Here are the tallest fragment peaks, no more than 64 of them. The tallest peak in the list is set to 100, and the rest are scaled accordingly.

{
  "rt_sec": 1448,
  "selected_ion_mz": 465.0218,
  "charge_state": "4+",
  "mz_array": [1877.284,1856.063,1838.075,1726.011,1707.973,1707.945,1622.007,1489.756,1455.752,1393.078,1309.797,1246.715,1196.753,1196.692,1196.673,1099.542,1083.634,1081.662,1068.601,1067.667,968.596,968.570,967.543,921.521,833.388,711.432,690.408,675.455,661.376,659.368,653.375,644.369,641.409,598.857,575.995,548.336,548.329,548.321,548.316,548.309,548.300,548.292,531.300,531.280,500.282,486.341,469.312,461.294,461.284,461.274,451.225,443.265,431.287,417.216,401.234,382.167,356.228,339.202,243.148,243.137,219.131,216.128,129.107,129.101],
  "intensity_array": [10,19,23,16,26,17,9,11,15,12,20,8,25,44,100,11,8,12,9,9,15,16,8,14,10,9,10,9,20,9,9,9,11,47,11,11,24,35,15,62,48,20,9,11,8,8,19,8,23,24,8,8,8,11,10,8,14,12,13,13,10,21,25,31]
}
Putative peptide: KNLLKLEELDISKNSL
Est. probability: 0.90
Modifications: none
Theoretical neutral mass: 1856.0619 Da
Mass error: -2.0 ppm
Bond coverage: 10 of 15
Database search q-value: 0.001
Organism: Homo sapiens
Precursor neutral mass: 1856.058 Da
Order taken from the database: K1-N2, K5-E8, K13-N14
Peak assignments: 219.131 (y2 +SL); 461.274 (y4 +KN); 548.300 (y5 +S); 661.376 (y6 +I); 243.148 (b2 +KN); 356.228 (b3 +L); 469.312 (b4 +L); 968.570 (b8); 1081.662 (b9 +L); 1196.692 (b10 +D); 598.857 (b10++); 1309.797 (b11 +I); 1726.011 (b15); 575.995 (b15+++); 443.265 (y4-H2O); 531.280 (y5-NH3); 644.369 (y6-NH3); 339.202 (b3-NH3); 690.408 (b12-NH3++); 1707.973 (b15-H2O)

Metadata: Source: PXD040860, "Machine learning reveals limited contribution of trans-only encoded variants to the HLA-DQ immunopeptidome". This sample is of Homo sapiens origin. Recorded for this sample: run type: fraction series; strain: IHW09075; material: HLA-homozygous B lymphoblastoid cells; medium: RPMI with 15% fetal bovine serum and sodium pyruvate; extract: HLA-DQ-bound peptides (SPVL3 antibody affinity eluate); fraction: RP-HPLC fraction 23. Keep in mind that nobody digested this sample with a protease before measuring it. Tandem mass spectra were obtained on TripleTOF 5600.